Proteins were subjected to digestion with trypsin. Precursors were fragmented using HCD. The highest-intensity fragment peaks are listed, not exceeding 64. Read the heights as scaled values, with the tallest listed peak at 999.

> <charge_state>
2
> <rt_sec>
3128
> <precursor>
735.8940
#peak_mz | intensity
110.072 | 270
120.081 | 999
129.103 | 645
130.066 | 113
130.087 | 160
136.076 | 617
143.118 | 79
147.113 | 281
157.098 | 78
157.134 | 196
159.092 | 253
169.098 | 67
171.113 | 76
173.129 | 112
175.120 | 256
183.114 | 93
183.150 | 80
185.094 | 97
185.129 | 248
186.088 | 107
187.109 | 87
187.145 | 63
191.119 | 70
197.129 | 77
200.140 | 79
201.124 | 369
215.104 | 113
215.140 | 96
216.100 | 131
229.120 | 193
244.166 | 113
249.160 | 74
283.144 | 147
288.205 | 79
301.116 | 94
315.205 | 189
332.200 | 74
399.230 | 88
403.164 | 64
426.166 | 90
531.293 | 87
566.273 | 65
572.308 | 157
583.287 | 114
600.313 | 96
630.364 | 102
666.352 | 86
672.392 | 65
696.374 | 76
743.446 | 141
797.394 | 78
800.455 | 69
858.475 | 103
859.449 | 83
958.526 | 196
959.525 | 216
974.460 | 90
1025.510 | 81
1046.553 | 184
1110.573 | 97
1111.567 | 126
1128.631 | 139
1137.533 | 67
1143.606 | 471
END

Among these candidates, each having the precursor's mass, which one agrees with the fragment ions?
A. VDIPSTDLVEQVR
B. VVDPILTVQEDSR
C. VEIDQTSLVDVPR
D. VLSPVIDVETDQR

VDIPSTDLVEQVR, labeled A. b and y ion matches: 10 for A, 1 for B, 2 for C and 1 for D.

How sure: 99%
Fragment assignments:
1143.606 y(10)
175.120 y(1)
959.525 y(8)
1046.553 y(9)
572.308 y(10)++
743.446 y(6)
215.104 b(2)
858.475 y(7)
630.364 y(5)
531.293 y(4)
187.109 a(2)
Another precursor seems to contribute: ANDFDLMYEQVK, charge 2, m/z 736.84; its peaks: y(1) 147.113, b(2) 186.088, b(3) 301.116, y(5) 666.352, y(6) 797.394, y(8) 1025.510